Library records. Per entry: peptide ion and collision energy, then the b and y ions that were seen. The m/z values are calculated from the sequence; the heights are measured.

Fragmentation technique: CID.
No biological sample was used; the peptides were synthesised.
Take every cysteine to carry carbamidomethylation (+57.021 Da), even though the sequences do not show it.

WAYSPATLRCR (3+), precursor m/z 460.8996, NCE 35
> 168.078; 1 (y2^2)
> 175.119; 2 (y1)
> 246.129; 1 (y3^2)
> 258.124; 9 (b2)
> 302.671; 1 (y4^2)
> 335.150; 1 (y2)
> 353.195; 1 (y5^2)
> 388.713; 3 (y6^2)
> 421.187; 2 (b3)
> 437.240; 7 (y7^2)
> 480.756; 17 (y8^2)
> 491.251; 1 (y3)
> 508.219; 1 (b4)
> 523.775; 1 (b9^2)
> 562.287; 100 (y9^2)
> 597.806; 33 (y10^2)
> 604.335; 1 (y4)
> 605.272; 1 (b5)
> 676.309; 1 (b6)
> 705.382; 1 (y5)
> 776.420; 1 (y6)
> 777.357; 1 (b7)
> 960.504; 1 (y8)
> 1046.542; 1 (b9)

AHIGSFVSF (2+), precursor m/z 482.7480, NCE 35
> 166.086; 31 (y1)
> 190.108; 1 (b4^2)
> 209.103; 1 (b2)
> 253.118; 72 (y2)
> 307.158; 1 (b6^2)
> 322.187; 1 (b3)
> 352.187; 5 (y3)
> 356.692; 3 (b7^2)
> 379.209; 1 (b4)
> 400.208; 18 (b8^2)
> 447.229; 1 (y8^2)
> 466.241; 5 (b5)
> 499.255; 3 (y4)
> 586.287; 1 (y5)
> 613.309; 7 (b6)
> 643.309; 1 (y6)
> 712.378; 100 (b7)
> 756.393; 2 (y7)
> 799.410; 54 (b8)

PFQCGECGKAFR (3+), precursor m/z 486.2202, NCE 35
> 175.119; 5 (y1)
> 197.116; 1 (y3^2)
> 245.128; 17 (b2)
> 261.163; 4 (y4^2)
> 289.674; 3 (y5^2)
> 322.187; 4 (y2)
> 369.689; 25 (y6^2)
> 373.187; 14 (b3)
> 393.224; 17 (y3)
> 434.211; 8 (y7^2)
> 462.721; 22 (y8^2)
> 521.319; 4 (y4)
> 533.218; 5 (b4)
> 542.737; 63 (y9^2)
> 568.237; 2 (b10^2)
> 578.341; 10 (y5)
> 590.239; 5 (b5)
> 606.766; 95 (y10^2)
> 641.771; 4 (b11^2)
> 680.300; 100 (y11^2)
> 719.282; 6 (b6)
> 738.372; 5 (y6)
> 867.414; 1 (y7)
> 879.312; 1 (b7)
> 924.436; 2 (y8)
> 936.334; 1 (b8)
> 1064.429; 1 (b9)
> 1084.466; 1 (y9)

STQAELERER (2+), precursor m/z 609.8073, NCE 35
> 175.119; 14 (y1)
> 189.087; 2 (b2)
> 304.162; 26 (y2)
> 317.146; 7 (b3)
> 351.698; 33 (y5^2)
> 388.183; 17 (b4)
> 416.220; 8 (y6^2)
> 451.738; 21 (y7^2)
> 458.230; 1 (b8^2)
> 460.263; 75 (y3)
> 515.767; 24 (y8^2)
> 517.225; 16 (b5)
> 522.751; 1 (b9^2)
> 566.291; 15 (y9^2)
> 589.305; 24 (y4)
> 630.309; 5 (b6)
> 702.389; 34 (y5)
> 759.352; 10 (b7)
> 831.432; 9 (y6)
> 902.469; 10 (y7)
> 915.453; 19 (b8)
> 1030.528; 2 (y8)
> 1044.496; 100 (b9)

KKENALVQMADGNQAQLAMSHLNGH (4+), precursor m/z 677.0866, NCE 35
> 193.100; 1 (y5^3)
> 213.098; 2 (y2)
> 220.616; 1 (y4^2)
> 222.110; 1 (y6^3)
> 257.197; 1 (b2)
> 265.790; 1 (y7^3)
> 286.164; 1 (b5^2)
> 289.146; 1 (y5^2)
> 289.469; 1 (y8^3)
> 304.515; 1 (b8^3)
> 327.141; 2 (y3)
> 327.164; 2 (y9^3)
> 332.662; 1 (y6^2)
> 342.706; 2 (b6^2)
> 348.195; 1 (b9^3)
> 369.850; 3 (y10^3)
> 371.874; 1 (b10^3)
> 386.240; 1 (b3)
> 392.240; 7 (b7^2)
> 393.529; 2 (y11^3)
> 398.182; 5 (y7^2)
> 410.217; 1 (b11^3)
> 429.224; 2 (b12^3)
> 433.701; 5 (y8^2)
> 436.216; 1 (y12^3)
> 440.225; 3 (y4)
> 456.269; 10 (b8^2)
> 467.238; 2 (b13^3)
> 474.230; 2 (y13^3)
> 490.243; 4 (y9^2)
> 493.237; 4 (y14^3)
> 500.283; 4 (b4)
> 509.924; 3 (b14^3)
> 521.789; 15 (b9^2)
> 531.579; 3 (y15^3)
> 533.603; 2 (b15^3)
> 554.272; 5 (y10^2)
> 555.258; 6 (y16^3)
> 557.308; 25 (b10^2)
> 571.320; 6 (b5)
> 576.290; 2 (b16^3)
> 577.284; 6 (y5)
> 589.790; 16 (y11^2)
> 598.939; 13 (y17^3)
> 614.821; 23 (b11^2)
> 637.663; 2 (b18^3)
> 641.625; 14 (y18^3)
> 643.332; 7 (b12^2)
> 664.316; 12 (y6)
> 681.343; 1 (b19^3)
> 684.404; 8 (b6)
> 700.354; 5 (b13^2)
> 710.354; 8 (b20^3)
> 710.841; 8 (y13^2)
> 712.342; 3 (y20^3)
> 739.352; 43 (y14^2)
> 756.040; 6 (b21^3)
> 764.383; 11 (b14^2)
> 774.036; 2 (y22^3)
> 783.472; 23 (b7)
> 793.735; 3 (b22^3)
> 795.357; 11 (y7)
> 796.865; 95 (y15^2)
> 799.901; 6 (b15^2)
> 832.384; 100 (y16^2)
> 850.757; 6 (b24^3)
> 859.748; 8 (y24^3)
> 863.931; 7 (b16^2)
> 866.394; 10 (y8)
> 897.904; 70 (y17^2)
> 911.531; 10 (b8)
> 920.473; 5 (b17^2)
> 955.991; 5 (b18^2)
> 961.933; 18 (y18^2)
> 979.478; 5 (y9)
> 1011.468; 4 (y19^2)
> 1021.512; 2 (b19^2)
> 1042.571; 4 (b9)
> 1068.010; 1 (y20^2)
> 1103.528; 1 (y21^2)
> 1107.536; 2 (y10)
> 1113.609; 2 (b10)
> 1133.557; 1 (b21^2)
> 1160.550; 1 (y22^2)
> 1178.573; 1 (y11)
> 1228.635; 1 (b11)
> 1275.631; 1 (b24^2)
> 1285.657; 1 (b12)
> 1306.632; 1 (y12)
> 1399.700; 1 (b13)
> 1420.675; 1 (y13)
> 1477.696; 1 (y14)
> 1592.723; 1 (y15)
> 1598.796; 1 (b15)
> 1910.975; 1 (b18)

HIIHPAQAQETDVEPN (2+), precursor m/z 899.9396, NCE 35
> 251.150; 1 (b2)
> 359.156; 2 (y3)
> 364.234; 1 (b3)
> 434.743; 1 (b8^2)
> 458.225; 1 (y4)
> 498.772; 1 (b9^2)
> 501.293; 4 (b4)
> 563.294; 1 (b10^2)
> 573.251; 1 (y5)
> 598.346; 1 (b5)
> 613.817; 1 (b11^2)
> 669.383; 2 (b6)
> 671.331; 12 (b12^2)
> 674.299; 1 (y6)
> 718.326; 1 (y13^2)
> 720.865; 19 (b13^2)
> 774.868; 1 (y14^2)
> 785.386; 100 (b14^2)
> 797.442; 4 (b7)
> 803.342; 1 (y7)
> 831.410; 1 (y15^2)
> 833.913; 10 (b15^2)
> 868.479; 3 (b8)
> 931.400; 1 (y8)
> 996.537; 4 (b9)
> 1002.437; 1 (y9)
> 1125.580; 5 (b10)
> 1130.496; 1 (y10)
> 1201.533; 1 (y11)
> 1226.628; 3 (b11)
> 1298.586; 5 (y12)
> 1341.655; 7 (b12)
> 1435.645; 1 (y13)
> 1440.723; 18 (b13)
> 1548.729; 1 (y14)
> 1569.766; 42 (b14)
> 1661.813; 1 (y15)

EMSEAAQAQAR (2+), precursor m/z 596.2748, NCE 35
> 175.119; 4 (y1)
> 246.156; 24 (y2)
> 261.090; 7 (b2)
> 287.159; 1 (y5^2)
> 322.677; 1 (y6^2)
> 348.122; 2 (b3)
> 358.196; 1 (y7^2)
> 374.215; 45 (y3)
> 422.717; 2 (y8^2)
> 445.252; 100 (y4)
> 466.233; 17 (y9^2)
> 477.165; 7 (b4)
> 531.753; 3 (y10^2)
> 548.202; 15 (b5)
> 573.310; 87 (y5)
> 619.239; 11 (b6)
> 644.347; 93 (y6)
> 715.385; 61 (y7)
> 747.298; 15 (b7)
> 818.335; 13 (b8)
> 844.427; 12 (y8)
> 931.459; 42 (y9)
> 946.393; 11 (b9)
> 1017.431; 6 (b10)
> 1062.500; 1 (y10)

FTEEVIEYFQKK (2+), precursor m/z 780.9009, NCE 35
> 249.123; 5 (b2)
> 275.208; 4 (y2)
> 378.166; 3 (b3)
> 403.266; 5 (y3)
> 478.266; 1 (y7^2)
> 507.209; 19 (b4)
> 527.800; 2 (y8^2)
> 550.335; 28 (y4)
> 592.322; 8 (y9^2)
> 606.277; 19 (b5)
> 656.843; 33 (y10^2)
> 707.367; 22 (y11^2)
> 707.848; 22 (b11^2)
> 713.398; 53 (y5)
> 719.361; 10 (b6)
> 842.441; 73 (y6)
> 848.404; 9 (b7)
> 955.525; 100 (y7)
> 1011.467; 7 (b8)
> 1054.593; 41 (y8)
> 1158.535; 6 (b9)
> 1183.636; 20 (y9)
> 1286.594; 4 (b10)
> 1312.678; 18 (y10)
> 1413.726; 1 (y11)
> 1414.689; 3 (b11)

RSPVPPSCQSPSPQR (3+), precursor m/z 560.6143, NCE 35
> 175.119; 2 (y1)
> 200.619; 1 (y3^2)
> 244.135; 1 (y4^2)
> 244.140; 1 (b2)
> 269.161; 1 (b5^2)
> 292.661; 13 (y5^2)
> 303.178; 2 (y2)
> 317.687; 2 (b6^2)
> 336.177; 4 (y6^2)
> 341.193; 1 (b3)
> 361.203; 2 (b7^2)
> 400.206; 12 (y7^2)
> 400.230; 12 (y3)
> 440.262; 76 (b4)
> 441.219; 25 (b8^2)
> 480.222; 7 (y8^2)
> 487.262; 8 (y4)
> 505.248; 21 (b9^2)
> 523.738; 4 (y9^2)
> 537.314; 6 (b5)
> 548.764; 95 (b10^2)
> 572.264; 1 (y10^2)
> 584.315; 56 (y5)
> 597.290; 4 (b11^2)
> 620.791; 100 (y11^2)
> 634.367; 1 (b6)
> 640.806; 10 (b12^2)
> 670.325; 2 (y12^2)
> 671.347; 20 (y6)
> 689.333; 2 (b13^2)
> 718.851; 4 (y13^2)
> 721.399; 5 (b7)
> 753.362; 8 (b14^2)
> 762.367; 1 (y14^2)
> 799.406; 8 (y7)
> 881.430; 3 (b8)
> 959.436; 1 (y8)
> 1009.488; 2 (b9)
> 1046.468; 1 (y9)
> 1096.520; 3 (b10)
> 1143.521; 2 (y10)
> 1240.574; 1 (y11)
> 1280.605; 1 (b12)

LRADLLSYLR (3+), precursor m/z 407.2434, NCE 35
> 175.119; 1 (y1)
> 226.137; 3 (y3^2)
> 228.632; 1 (b4^2)
> 269.653; 34 (y4^2)
> 270.192; 34 (b2)
> 285.174; 3 (b5^2)
> 288.203; 13 (y2)
> 326.195; 10 (y5^2)
> 341.716; 70 (b6^2)
> 385.232; 22 (b7^2)
> 440.250; 1 (y7^2)
> 451.266; 21 (y3)
> 456.257; 10 (b4)
> 466.764; 5 (b8^2)
> 475.769; 1 (y8^2)
> 523.306; 1 (b9^2)
> 538.298; 100 (y4)
> 569.341; 33 (b5)
> 651.382; 2 (y5)
> 682.425; 17 (b6)
> 764.466; 1 (y6)
> 769.457; 2 (b7)
> 932.520; 1 (b8)

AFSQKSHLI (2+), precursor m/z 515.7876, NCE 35
> 219.113; 14 (b2)
> 235.142; 1 (y4^2)
> 245.186; 10 (y2)
> 299.190; 1 (y5^2)
> 306.145; 4 (b3)
> 325.169; 1 (b6^2)
> 363.219; 2 (y6^2)
> 382.245; 4 (y3)
> 393.698; 29 (b7^2)
> 406.735; 46 (y7^2)
> 434.203; 3 (b4)
> 450.240; 100 (b8^2)
> 469.277; 9 (y4)
> 480.269; 11 (y8^2)
> 562.298; 2 (b5)
> 597.372; 12 (y5)
> 649.330; 3 (b6)
> 725.430; 6 (y6)
> 786.389; 27 (b7)
> 812.462; 35 (y7)
> 899.473; 2 (b8)
> 959.531; 1 (y8)

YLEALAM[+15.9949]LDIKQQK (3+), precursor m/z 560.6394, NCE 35
> 202.119; 1 (y3^2)
> 266.166; 1 (y4^2)
> 275.171; 1 (y2)
> 277.155; 100 (b2)
> 322.708; 10 (y5^2)
> 380.222; 4 (y6^2)
> 403.230; 2 (y3)
> 406.197; 26 (b3)
> 477.234; 20 (b4)
> 510.281; 23 (y8^2)
> 531.325; 3 (y4)
> 590.318; 17 (b5)
> 644.409; 7 (y5)
> 661.356; 7 (b6)
> 758.924; 79 (y13^2)
> 759.436; 79 (y6)
> 767.403; 1 (b13^2)
> 808.391; 1 (b7)
> 872.520; 2 (y7)
> 921.475; 1 (b8)
> 1019.555; 1 (y8)
> 1036.502; 3 (b9)
> 1090.593; 1 (y9)
> 1149.586; 1 (b10)
> 1203.677; 1 (y10)
> 1274.714; 1 (y11)
> 1277.681; 1 (b11)
> 1405.740; 1 (b12)

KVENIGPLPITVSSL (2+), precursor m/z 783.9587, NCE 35
> 219.134; 1 (y2)
> 228.171; 1 (b2)
> 306.166; 12 (y3)
> 357.213; 9 (b3)
> 405.234; 3 (y4)
> 426.253; 1 (b8^2)
> 471.256; 3 (b4)
> 474.779; 1 (b9^2)
> 506.282; 24 (y5)
> 531.321; 1 (b10^2)
> 581.845; 7 (b11^2)
> 584.340; 67 (b5)
> 619.366; 2 (y6)
> 631.379; 18 (b12^2)
> 641.362; 12 (b6)
> 674.895; 15 (b13^2)
> 716.419; 81 (y7)
> 718.411; 26 (b14^2)
> 738.414; 2 (b7)
> 829.503; 1 (y8)
> 851.499; 100 (b8)
> 926.556; 14 (y9)
> 948.551; 2 (b9)
> 983.577; 87 (y10)
> 1061.635; 71 (b10)
> 1096.661; 8 (y11)
> 1162.683; 15 (b11)
> 1210.704; 10 (y12)
> 1261.751; 41 (b12)
> 1339.747; 10 (y13)
> 1348.783; 6 (b13)
> 1435.816; 1 (b14)
> 1438.815; 1 (y14)

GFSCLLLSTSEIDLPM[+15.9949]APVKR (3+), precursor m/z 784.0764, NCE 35
> 250.171; 1 (y4^2)
> 285.690; 1 (y5^2)
> 292.129; 1 (b3)
> 303.214; 1 (y2)
> 359.207; 1 (y6^2)
> 402.282; 1 (y3)
> 407.734; 6 (y7^2)
> 452.160; 1 (b4)
> 464.276; 7 (y8^2)
> 499.335; 2 (y4)
> 521.789; 3 (y9^2)
> 565.244; 7 (b5)
> 570.372; 2 (y5)
> 578.331; 4 (y10^2)
> 642.853; 5 (y11^2)
> 678.328; 18 (b6)
> 686.369; 21 (y12^2)
> 717.408; 3 (y6)
> 736.893; 34 (y13^2)
> 791.412; 7 (b7)
> 814.460; 9 (y7)
> 836.951; 100 (y15^2)
> 878.444; 7 (b8)
> 893.493; 87 (y16^2)
> 927.544; 11 (y8)
> 950.035; 38 (y17^2)
> 979.492; 2 (b9)
> 1030.050; 27 (y18^2)
> 1042.571; 4 (y9)
> 1066.524; 1 (b10)
> 1088.555; 1 (b20^2)
> 1155.655; 1 (y10)
> 1195.566; 1 (b11)
> 1284.698; 1 (y11)
> 1308.650; 1 (b12)
> 1371.730; 1 (y12)
> 1423.677; 1 (b13)
> 1536.761; 1 (b14)
> 1633.814; 1 (b15)
> 1780.850; 1 (b16)